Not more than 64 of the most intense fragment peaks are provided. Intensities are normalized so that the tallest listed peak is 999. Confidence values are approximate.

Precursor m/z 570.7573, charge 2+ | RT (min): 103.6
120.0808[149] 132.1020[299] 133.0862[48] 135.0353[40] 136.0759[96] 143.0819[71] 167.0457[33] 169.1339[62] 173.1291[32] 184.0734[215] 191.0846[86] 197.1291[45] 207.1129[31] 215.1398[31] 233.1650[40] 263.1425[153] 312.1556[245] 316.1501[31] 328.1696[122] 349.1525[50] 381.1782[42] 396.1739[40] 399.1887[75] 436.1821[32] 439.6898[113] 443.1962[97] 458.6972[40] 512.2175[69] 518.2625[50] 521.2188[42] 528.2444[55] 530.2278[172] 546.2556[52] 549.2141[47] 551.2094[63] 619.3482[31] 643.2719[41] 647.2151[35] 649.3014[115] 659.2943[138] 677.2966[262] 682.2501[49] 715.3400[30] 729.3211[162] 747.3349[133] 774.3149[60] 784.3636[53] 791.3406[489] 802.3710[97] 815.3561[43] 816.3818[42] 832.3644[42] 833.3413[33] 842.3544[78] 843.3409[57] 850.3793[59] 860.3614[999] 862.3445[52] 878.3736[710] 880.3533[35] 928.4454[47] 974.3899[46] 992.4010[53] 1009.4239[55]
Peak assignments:
860.3614 b8-H2O
878.3736 b8
791.3406 b7
132.1020 y1
677.2966 b6
312.1556 PVD internal
530.2278 b5
263.1425 y2
120.0808 immonium F
328.1696 b3
649.3014 a6
443.1962 b4
399.1887 PVDS internal
512.2175 b5-H2O
169.1339 PV-CO internal
774.3149 b7-NH3
850.3793 a8
546.2556 PVDSF internal
349.1525 SFN internal
197.1291 PV internal
436.1821 SFNS internal
Candidate: MPVDSFNSML (prob. 85%); else PMVDSFNSML (prob. 10%)
The peaks leave doubt about the order of one residue pair.
Modified residues: none | Monoisotopic mass: 1139.4991 Da | Precursor mass error: +0.8 ppm | Matched intensity: 62% | Bond coverage: 7 of 9 | From protein: Nuclear factor erythroid 2-related factor 3 (NFE2L3, Q9Y4A8) | Protein positions: 557-566 | Organism: Homo sapiens | Measured neutral mass: 1139.500 Da

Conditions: Organism(s): Homo sapiens. Experimental condition: material: primary tumor tissue (rectum); clinical group: rectum adenocarcinoma; extract: HLA class I peptides (W6/32 immunoprecipitation). No protease step here; the peptides were measured undigested. Which instrument? Orbitrap Ascend.